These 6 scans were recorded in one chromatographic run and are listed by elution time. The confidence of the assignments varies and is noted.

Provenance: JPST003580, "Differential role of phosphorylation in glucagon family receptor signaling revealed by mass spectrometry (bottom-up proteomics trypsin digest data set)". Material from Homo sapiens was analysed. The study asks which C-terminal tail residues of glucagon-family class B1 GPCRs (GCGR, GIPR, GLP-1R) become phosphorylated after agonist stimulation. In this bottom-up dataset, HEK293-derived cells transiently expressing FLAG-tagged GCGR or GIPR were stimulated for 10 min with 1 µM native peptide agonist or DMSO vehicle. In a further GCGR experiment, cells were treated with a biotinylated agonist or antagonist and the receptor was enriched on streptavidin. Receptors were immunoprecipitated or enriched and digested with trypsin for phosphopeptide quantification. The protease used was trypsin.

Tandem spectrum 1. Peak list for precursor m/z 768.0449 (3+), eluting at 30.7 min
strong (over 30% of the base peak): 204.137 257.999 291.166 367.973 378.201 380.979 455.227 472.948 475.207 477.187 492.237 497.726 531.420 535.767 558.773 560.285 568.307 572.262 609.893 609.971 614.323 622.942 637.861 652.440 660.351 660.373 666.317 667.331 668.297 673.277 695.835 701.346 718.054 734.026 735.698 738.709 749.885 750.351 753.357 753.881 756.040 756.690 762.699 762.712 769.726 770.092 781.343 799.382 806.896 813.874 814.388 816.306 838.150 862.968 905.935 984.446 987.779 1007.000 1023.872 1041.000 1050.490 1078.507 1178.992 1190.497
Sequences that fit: unassigned

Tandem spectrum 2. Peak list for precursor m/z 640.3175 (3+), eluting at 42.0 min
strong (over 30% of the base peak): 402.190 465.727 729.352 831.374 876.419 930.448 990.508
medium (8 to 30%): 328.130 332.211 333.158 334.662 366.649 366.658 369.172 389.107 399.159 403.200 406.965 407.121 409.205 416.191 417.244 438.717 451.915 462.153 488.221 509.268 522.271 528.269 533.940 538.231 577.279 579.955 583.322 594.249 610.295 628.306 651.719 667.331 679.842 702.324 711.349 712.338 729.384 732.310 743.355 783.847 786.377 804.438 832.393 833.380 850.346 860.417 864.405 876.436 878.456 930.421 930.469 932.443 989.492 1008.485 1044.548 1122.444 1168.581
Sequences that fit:
* [+57.0215]-HHLGDDVVLFTTDGAHK (confidence 0.20)
* HH[+57.0215]LGDDVVLFTTDGAHK (confidence 0.10)
* H[+57.0215]HLGDDVVLFTTDGAHK (confidence 0.05)
* anything else (confidence 0.65)
Assignments (top candidate):
366.658 → b6(2+)
416.191 → b7(2+)
417.244 → a3
438.717 → y8(2+)
465.727 → b8(2+)
522.271 → b9(2+)
610.295 → y6-H2O
628.306 → y6
711.349 → y7-H2O
712.338 → y7-NH3
729.352 → y7
732.310 → b6
831.374 → b7
876.419 → y8
930.448 → b8
989.492 → y9

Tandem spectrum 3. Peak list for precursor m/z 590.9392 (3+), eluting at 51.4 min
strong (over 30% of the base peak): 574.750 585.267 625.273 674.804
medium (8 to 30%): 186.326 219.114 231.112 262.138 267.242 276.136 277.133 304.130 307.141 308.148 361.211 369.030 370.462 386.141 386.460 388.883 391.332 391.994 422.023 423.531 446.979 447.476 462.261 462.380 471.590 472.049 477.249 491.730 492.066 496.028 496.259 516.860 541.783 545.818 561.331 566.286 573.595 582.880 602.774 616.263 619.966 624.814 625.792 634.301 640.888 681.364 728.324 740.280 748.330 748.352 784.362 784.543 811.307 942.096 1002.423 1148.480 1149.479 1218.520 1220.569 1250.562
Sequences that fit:
* GFAFVTFDDHD[+57.0215]TVDK (confidence 0.55)
* GFAFVTFDDH[+57.0215]DTVDK (confidence 0.10)
* anything else (confidence 0.35)
Assignments (top candidate):
262.138 → y2
276.136 → b3
361.211 → y3
462.261 → y4
574.750 → y9(2+)
585.267 → prec-NH3(3+)
616.263 → y10-H2O(2+)
625.273 → y10(2+)
634.301 → y5
674.804 → y11(2+)
748.330 → y12(2+)
1148.480 → y9

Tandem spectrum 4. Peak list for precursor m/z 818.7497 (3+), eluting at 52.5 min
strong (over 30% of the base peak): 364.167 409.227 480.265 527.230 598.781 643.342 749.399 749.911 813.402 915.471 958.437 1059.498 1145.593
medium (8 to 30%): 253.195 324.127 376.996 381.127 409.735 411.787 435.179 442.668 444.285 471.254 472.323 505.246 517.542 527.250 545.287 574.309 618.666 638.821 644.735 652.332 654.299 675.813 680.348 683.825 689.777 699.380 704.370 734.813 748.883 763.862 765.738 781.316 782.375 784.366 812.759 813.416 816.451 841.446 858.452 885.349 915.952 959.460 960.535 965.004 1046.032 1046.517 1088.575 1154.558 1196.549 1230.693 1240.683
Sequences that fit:
* [+57.0215]-RTELFIAAEGIHTGQFVYC[+57.0215]GK (confidence 0.30)
* RTE[+57.0215]LFIAAEGIHTGQFVYC[+57.0215]GK (confidence 0.15)
* anything else (confidence 0.55)
Assignments (top candidate):
364.167 → y3
409.227 → b6(2+)
471.254 → b8-H2O(2+)
480.265 → b8(2+)
527.230 → y4
598.781 → y10(2+)
683.825 → y12(2+)
704.370 → b5
748.883 → b13(2+)
841.446 → b15(2+)
958.437 → y8
1046.032 → b18(2+)
1059.498 → y9
1088.575 → b9
1145.593 → b10
1154.558 → b20(2+)
1196.549 → y10
1240.683 → b11-H2O

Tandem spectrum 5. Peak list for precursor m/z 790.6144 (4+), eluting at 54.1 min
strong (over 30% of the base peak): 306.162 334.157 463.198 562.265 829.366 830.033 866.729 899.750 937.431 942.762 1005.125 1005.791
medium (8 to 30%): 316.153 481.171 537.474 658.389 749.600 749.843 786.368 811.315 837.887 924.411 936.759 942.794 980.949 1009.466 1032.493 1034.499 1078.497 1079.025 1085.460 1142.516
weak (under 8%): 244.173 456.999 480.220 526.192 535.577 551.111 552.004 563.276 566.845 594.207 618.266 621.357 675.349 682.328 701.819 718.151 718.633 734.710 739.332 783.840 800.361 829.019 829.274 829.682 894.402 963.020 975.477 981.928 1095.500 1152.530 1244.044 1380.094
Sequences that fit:
* FWEVISDEH[+57.0215]GIDPTGSYHGDSDLQLER (confidence 0.20)
* FWEVISDE[+57.0215]HGIDPTGSYHGDSDLQLER (confidence 0.05)
* FWEVISD[+57.0215]EHGIDPTGSYHGDSDLQLER (confidence 0.05)
* FWEVISDEHGID[+57.0215]PTGSYHGDSDLQLER (confidence 0.05)
* anything else (confidence 0.65)
Assignments (top candidate):
306.162 → a2
334.157 → b2
463.198 → b3
480.220 → H[+57.0215]GID internal
526.192 → SDEH[+57.0215] internal
562.265 → b4
658.389 → y5
675.349 → b5
701.819 → y12-NH3(2+)
829.366 → y15-NH3(2+)
837.887 → y15(2+)
866.729 → y23(3+)
899.750 → y24(3+)
942.762 → y25(3+)
975.477 → y8
1032.493 → y9
1152.530 → y10-NH3

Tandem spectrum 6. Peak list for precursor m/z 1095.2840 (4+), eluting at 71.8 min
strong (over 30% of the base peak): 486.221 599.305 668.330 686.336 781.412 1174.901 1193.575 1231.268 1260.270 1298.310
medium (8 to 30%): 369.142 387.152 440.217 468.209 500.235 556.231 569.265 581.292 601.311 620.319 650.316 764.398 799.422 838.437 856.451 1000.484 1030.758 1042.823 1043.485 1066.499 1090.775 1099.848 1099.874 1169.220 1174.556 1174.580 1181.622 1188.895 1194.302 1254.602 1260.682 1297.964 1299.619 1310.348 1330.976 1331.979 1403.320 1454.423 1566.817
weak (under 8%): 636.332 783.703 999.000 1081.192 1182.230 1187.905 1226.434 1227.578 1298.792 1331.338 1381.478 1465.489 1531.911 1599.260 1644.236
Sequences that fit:
* EEQVISLGPQVAEGENVFGVC[+57.0215]HIFASFNDTFVHVTDLSGK via the M+1 peak (confidence 0.55)
* EEQVISLGPQ[+0.9840]VAEGENVFGVC[+57.0215]HIFASFNDTFVHVTDLSGK (confidence 0.20)
* EEQVISLGPQVAEGEN[+0.9840]VFGVC[+57.0215]HIFASFNDTFVHVTDLSGK (confidence 0.05)
* anything else (confidence 0.20)
Assignments (top candidate):
369.142 → b3-H2O
387.152 → b3
468.209 → b4-H2O
486.221 → b4
581.292 → b5-H2O
599.305 → b5
620.319 → y6
668.330 → b6-H2O
686.336 → b6
781.412 → b7-H2O
799.422 → b7
838.437 → b8-H2O
856.451 → b8
1042.823 → y28(3+)
1066.499 → y29(3+)
1090.775 → prec-NH3(4+)
1174.556 → y32(3+)
1193.575 → y33(3+)
1231.268 → y34(3+)
1260.270 → y35(3+)
1297.964 → y36(3+)
1299.619 → y23(2+)
1330.976 → y37(3+)
1599.260 → y29(2+)